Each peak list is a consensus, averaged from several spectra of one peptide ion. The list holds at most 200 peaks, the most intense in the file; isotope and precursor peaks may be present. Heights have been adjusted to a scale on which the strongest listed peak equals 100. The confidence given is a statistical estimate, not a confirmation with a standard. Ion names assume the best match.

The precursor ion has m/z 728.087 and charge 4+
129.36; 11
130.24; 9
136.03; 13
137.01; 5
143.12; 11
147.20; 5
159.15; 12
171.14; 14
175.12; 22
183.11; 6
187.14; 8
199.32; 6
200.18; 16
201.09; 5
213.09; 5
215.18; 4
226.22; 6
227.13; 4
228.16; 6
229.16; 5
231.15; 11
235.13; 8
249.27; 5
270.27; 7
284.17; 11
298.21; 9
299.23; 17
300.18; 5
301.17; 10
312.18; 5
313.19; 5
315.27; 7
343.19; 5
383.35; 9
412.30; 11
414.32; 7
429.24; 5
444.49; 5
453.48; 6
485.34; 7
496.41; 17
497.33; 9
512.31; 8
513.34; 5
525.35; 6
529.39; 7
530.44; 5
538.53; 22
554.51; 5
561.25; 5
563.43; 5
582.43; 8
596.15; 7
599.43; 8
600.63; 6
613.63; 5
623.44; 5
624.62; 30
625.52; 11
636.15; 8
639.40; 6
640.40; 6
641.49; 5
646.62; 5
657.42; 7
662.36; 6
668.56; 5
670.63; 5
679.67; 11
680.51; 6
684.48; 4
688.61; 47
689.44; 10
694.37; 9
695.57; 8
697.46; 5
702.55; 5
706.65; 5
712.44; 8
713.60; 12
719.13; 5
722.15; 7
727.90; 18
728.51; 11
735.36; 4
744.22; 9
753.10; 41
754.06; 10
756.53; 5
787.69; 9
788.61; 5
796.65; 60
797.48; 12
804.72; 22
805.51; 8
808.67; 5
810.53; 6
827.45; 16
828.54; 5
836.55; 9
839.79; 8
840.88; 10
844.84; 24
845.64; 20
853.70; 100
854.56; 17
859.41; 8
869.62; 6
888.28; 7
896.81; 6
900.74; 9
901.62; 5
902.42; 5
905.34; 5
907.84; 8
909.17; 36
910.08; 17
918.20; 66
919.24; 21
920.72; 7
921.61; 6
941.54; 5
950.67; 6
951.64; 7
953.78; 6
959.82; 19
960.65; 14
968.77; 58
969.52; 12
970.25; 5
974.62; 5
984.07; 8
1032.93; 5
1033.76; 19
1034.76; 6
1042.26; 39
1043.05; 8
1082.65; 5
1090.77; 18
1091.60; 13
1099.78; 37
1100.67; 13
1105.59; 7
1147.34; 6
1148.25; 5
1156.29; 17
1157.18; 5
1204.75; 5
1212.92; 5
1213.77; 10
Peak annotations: 175.12 y1 +R, 312.18 y2 +H, 383.35 y3 +A, 496.41 y4 +L, 756.53 y6 +ME, 624.62 y10++, 688.61 y11++ +Q, 753.10 y12++ +E, 796.65 y13++ +S, 853.70 y14++ +N, 968.77 y16++ +TE, 1042.26 y17++ +F, 1099.78 y18++ +D, 1156.29 y19++ +L, 171.14 b2 +VA, 299.23 b3 +Q, 485.34 b4 +W, 599.43 b5 +N, 712.44 b6 +L, 827.45 b7 +D, 974.62 b8 +F, 143.12 a2, 538.53 y8++ or b9++, 694.37 b6-H2O or b12-H2O++, 909.17 b16-H2O++ or y15-H2O++, 918.20 y15++ or b16++, 136.03 imm. Y, 159.15 imm. W, 828.54 b7 isotope
Proposed sequence: VAQWNLDFTENSEQGDRYMELAHR, probability 99%
Mods: none
Explained intensity: 43%
Stretches of unproven order: V1-A2, T9-E10, G15-Y18, M19-E20

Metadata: Sampled organism(s): Zea mays. Tandem mass spectra were obtained by HCD. The fragment scans are low resolution (about ±0.5 m/z).